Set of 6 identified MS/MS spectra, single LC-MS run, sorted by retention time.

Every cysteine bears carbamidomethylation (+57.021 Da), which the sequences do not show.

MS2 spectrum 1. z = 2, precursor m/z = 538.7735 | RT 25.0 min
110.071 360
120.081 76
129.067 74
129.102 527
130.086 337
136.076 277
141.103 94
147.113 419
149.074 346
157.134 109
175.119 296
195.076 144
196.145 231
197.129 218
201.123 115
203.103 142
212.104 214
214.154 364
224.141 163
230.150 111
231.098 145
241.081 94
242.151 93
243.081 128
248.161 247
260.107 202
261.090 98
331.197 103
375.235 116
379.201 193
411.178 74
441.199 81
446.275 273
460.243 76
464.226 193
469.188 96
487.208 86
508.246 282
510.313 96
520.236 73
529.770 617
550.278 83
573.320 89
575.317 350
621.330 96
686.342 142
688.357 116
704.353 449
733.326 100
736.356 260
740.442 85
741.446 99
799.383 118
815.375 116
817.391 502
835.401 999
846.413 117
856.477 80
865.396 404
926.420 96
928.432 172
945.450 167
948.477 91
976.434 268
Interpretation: QIMEEAVTR, almost certain, 99%
Modified residues: none
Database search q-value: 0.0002
Precursor neutral mass: 1075.532 Da
Order taken from the database: V7-T8
Assignments:
y1	175.119
a2	214.154
b2-H2O	224.141
b2	242.151
y3	375.235
y4	446.275
precursor-H2O^2	529.770
y5	575.317
y6-H2O	686.342
y6	704.353
y7-H2O	817.391
y7	835.401
y8	948.477

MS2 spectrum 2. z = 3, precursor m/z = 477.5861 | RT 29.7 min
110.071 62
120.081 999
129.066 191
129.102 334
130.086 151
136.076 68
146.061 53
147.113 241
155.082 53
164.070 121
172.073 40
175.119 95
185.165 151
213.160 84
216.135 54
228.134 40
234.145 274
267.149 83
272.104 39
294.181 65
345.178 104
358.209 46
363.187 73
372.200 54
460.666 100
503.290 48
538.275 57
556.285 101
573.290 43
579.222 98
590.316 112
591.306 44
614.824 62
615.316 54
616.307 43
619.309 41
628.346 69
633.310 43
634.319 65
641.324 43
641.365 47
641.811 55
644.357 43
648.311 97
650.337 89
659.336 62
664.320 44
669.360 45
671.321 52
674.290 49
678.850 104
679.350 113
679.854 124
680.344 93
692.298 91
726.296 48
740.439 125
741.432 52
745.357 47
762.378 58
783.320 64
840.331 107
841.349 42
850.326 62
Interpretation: SRAGPSLQMQDLK, highly likely, 90%
Modified residues: none
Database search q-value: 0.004
From protein: Pre-mRNA cleavage complex 2 protein Pcf11 (Pcf11, G3X9Z4)
Precursor neutral mass: 1429.736 Da
Order taken from the database: S1-G4, P5-S6, Q10-L12
Assignments:
y1-H2O	129.102
y1-NH3	130.086
y1	147.113
b4	372.200
y4	503.290
b6-H2O	538.275
b6	556.285
y5-H2O	616.307
y5	634.319
b7	669.360
y6-NH3	745.357
y6	762.378

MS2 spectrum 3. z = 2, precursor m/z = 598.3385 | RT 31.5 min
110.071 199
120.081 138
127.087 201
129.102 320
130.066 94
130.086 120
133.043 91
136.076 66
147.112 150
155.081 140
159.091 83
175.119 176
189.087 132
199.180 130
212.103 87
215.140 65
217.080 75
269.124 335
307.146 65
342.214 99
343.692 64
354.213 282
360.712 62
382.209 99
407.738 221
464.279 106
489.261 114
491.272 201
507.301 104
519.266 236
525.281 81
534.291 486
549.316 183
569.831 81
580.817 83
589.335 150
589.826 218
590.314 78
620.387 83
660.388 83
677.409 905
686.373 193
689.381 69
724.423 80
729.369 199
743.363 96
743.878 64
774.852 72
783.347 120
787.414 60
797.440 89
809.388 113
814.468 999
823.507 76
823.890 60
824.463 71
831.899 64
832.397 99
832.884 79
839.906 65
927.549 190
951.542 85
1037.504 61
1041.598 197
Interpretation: HKAGLLGLCAR, highly likely, 85%
Modified residues: only the fixed ones
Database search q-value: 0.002
From protein: Dehydrogenase/reductase SDR family member 4 (DHRS4, Q9BTZ2)
Precursor neutral mass: 1194.662 Da
Order taken from the database: H1-L5, L8-A10
Assignments:
immonium H	110.071
immonium C(cam)	133.043
y1	175.119
b5	507.301
y4	519.266
precursor-H2O^2	589.335
precursor-NH3^2	589.826
b6	620.387
b7-NH3	660.388
b7	677.409
y6	689.381
y10-NH3	1041.598

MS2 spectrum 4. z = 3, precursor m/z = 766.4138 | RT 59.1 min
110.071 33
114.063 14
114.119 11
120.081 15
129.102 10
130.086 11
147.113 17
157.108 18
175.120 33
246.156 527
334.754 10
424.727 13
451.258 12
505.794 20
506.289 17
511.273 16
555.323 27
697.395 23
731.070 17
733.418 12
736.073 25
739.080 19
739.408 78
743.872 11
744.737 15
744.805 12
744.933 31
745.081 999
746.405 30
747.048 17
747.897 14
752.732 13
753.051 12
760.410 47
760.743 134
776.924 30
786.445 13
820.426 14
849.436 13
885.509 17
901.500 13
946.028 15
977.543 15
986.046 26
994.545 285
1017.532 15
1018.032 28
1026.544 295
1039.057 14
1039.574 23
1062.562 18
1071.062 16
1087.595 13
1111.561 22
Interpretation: RLFNVDRHVGM[Oxidation]AVAGLLADAR, highly likely, 90%
Modified residues: oxidation on M11
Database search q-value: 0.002
Precursor neutral mass: 2296.220 Da
Order taken from the database: L2-D6, H8-A12, A14-G15, L16-D19
Assignments:
immonium H	110.071
immonium F	120.081
y1-H2O	157.108
y1	175.120
y2	246.156
b7^2	451.258
b8-NH3^2	511.273
y7-H2O	697.395
precursor-CH4SO^3	745.081
precursor-H2O^3	760.410
precursor-NH3^3	760.743
y15^2	776.924
y8	786.445
b15^2	820.426
y9	885.509
b7	901.500
b19-H2O^2	1017.532
b19-NH3^2	1018.032
b19^2	1026.544
y20-NH3^2	1062.562
y20^2	1071.062

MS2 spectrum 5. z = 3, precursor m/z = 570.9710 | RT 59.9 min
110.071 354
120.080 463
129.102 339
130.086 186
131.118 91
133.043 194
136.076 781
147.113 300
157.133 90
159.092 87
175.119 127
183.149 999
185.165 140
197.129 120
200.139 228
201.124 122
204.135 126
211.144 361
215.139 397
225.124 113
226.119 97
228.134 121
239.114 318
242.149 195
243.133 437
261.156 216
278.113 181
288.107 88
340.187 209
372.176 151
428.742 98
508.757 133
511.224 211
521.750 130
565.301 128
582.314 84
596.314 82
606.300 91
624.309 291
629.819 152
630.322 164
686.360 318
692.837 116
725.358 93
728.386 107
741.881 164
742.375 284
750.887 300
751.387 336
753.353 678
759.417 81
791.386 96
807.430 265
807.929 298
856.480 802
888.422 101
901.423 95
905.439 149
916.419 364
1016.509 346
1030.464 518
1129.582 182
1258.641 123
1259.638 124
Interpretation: PLELELCPGRWVGGK, almost certain, 99%
Modified residues: only the fixed ones
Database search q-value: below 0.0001
From protein: N-acetylneuraminate-9-phosphate synthase (Nans, Q99J77)
Precursor neutral mass: 1709.891 Da
Order taken from the database: G9-V12
Assignments:
y1-H2O	129.102
y1-NH3	130.086
immonium C(cam)	133.043
y1	147.113
immonium W	159.092
a2	183.149
y2	204.135
b2	211.144
y3	261.156
b3	340.187
internal ELE	372.176
y8^2	428.742
y9^2	508.757
y10^2	565.301
b5	582.314
y11^2	629.819
y11^2 13C	630.322
y12^2	686.360
y13-H2O^2	741.881
y13-NH3^2	742.375
y13^2	750.887
y13^2 13C	751.387
y7	759.417
y14^2	807.430
y14^2 13C	807.929
y8	856.480
y9	1016.509
y10	1129.582
y11	1258.641
y11 13C	1259.638

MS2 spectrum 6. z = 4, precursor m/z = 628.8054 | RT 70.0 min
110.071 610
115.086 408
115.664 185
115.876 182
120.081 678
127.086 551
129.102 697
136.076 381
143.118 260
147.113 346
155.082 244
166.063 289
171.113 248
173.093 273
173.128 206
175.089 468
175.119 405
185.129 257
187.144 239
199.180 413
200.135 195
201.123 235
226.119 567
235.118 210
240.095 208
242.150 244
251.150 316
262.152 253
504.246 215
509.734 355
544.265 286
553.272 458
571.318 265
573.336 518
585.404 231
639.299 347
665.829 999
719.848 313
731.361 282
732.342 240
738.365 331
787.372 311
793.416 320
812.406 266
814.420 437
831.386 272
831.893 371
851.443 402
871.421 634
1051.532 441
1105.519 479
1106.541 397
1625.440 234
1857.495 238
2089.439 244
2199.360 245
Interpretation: AMDLHAVLAEMPQPHGPPMQWR, highly likely, 90%
Modified residues: none
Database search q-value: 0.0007
From protein: Nuclear receptor-binding protein 2 (Nrbp2, Q91V36)
Precursor neutral mass: 2511.192 Da
Order taken from the database: A1-A6, A9-E10, P12-Q13, P14-H15, G16-W21
Assignments:
immonium H	110.071
a2	175.089
y1	175.119
y9^2	553.272
b6	639.299
y11^2	665.829
y12^2	731.361
b7	738.365
b15-H2O^2	812.406
y14^2	831.386
y14^2 13C	831.893
b8	851.443
y7	871.421
b10	1051.532
y9	1105.519

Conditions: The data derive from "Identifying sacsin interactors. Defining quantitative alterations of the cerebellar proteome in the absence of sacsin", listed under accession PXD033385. Species listed for the study: Homo sapiens and Mus musculus. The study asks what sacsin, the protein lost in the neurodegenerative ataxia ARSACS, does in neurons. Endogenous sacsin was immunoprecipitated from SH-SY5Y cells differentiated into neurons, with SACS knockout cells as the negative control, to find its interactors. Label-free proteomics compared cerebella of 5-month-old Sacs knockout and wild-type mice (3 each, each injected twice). Proteolysis: trypsin. Fragmentation method: HCD.